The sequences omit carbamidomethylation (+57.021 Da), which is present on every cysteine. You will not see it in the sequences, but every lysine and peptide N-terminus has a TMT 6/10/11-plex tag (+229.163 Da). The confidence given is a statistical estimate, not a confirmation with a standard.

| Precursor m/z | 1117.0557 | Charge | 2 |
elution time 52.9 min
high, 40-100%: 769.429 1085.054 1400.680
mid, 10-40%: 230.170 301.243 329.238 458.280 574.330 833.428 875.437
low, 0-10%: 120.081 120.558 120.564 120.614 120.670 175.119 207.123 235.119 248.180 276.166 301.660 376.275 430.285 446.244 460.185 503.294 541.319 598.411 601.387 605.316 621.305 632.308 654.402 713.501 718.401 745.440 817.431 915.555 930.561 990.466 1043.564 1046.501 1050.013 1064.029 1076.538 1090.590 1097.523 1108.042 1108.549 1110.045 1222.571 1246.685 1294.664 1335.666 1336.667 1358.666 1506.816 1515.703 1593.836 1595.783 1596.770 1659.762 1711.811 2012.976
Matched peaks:
1085.054	precursor-CH4SO^2
769.429	b5-CH4SO
1400.680	y12
574.330	y5
833.428	b5
875.437	y7
230.170	tag ion
329.238	b1
458.280	b2
301.243	a1
1108.549	precursor-NH3^2
175.119	y1
541.319	b3-CH4SO
605.316	b3
654.402	b4-CH4SO
990.466	y8
1358.666	b10
1294.664	b10-CH4SO
1659.762	b12
1595.783	b12-CH4SO
276.166	y2
430.285	a2
1515.703	y13
718.401	b4
1108.042	precursor-H2O^2
503.294	y4
1043.564	b7
Candidate: VEM(+15.99)LDPLAEDWDANLTR
Posterior probability: 99%
Alternative assignments: none found
Modified residues: oxidation on M3 | Calculated mass: 2232.0935 Da | Share of listed intensity explained: 76% | Backbone bonds with an ion: 12 of 16 | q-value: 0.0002

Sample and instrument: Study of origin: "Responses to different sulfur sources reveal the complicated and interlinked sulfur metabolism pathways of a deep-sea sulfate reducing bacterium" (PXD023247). Taxon: Oceanidesulfovibrio marinus. Conditions of this sample: run type: fraction series; strain: CS1; material: cells. Digestion was done with trypsin. Run on Q Exactive Plus, fragmented with HCD.